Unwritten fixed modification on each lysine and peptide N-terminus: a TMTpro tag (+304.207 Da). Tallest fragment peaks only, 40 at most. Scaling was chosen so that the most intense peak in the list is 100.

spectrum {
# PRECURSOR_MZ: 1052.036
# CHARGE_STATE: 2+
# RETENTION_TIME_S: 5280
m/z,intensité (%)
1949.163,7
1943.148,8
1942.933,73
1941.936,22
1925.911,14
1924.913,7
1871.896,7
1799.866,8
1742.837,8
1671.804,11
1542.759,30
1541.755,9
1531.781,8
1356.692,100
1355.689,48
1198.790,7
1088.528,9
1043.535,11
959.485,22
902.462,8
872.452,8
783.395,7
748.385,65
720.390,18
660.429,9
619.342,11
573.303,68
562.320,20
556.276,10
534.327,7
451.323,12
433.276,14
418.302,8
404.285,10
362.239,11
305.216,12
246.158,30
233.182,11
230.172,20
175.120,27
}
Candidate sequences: {"GAEGEPGIESGLEPTEAR": "99%"}
PTMs: only the fixed ones | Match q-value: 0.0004 | Protein match: Next to BRCA1 gene 1 protein (Nbr1, P97432) | Position in protein: 781-798 | Organism: Mus musculus
Matched peaks:
175.120  y1
246.158  y2
305.216  cleaved tag
362.239  b1
433.276  b2
534.327  a3
556.276  y5-NH3
562.320  b3
573.303  y5
619.342  b4
720.390  a5
748.385  b5
872.452  y8
902.462  b7
959.485  y9
1088.528  y10
1355.689  y13
1541.755  y15

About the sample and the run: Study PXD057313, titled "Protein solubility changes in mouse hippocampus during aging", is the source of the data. The sample comes from Mus musculus. Sample conditions: run type: fraction series; material: hippocampus; fraction: 7. Digestion of the proteins employed trypsin. Which instrument and fragmentation? Orbitrap Exploris 480 and HCD.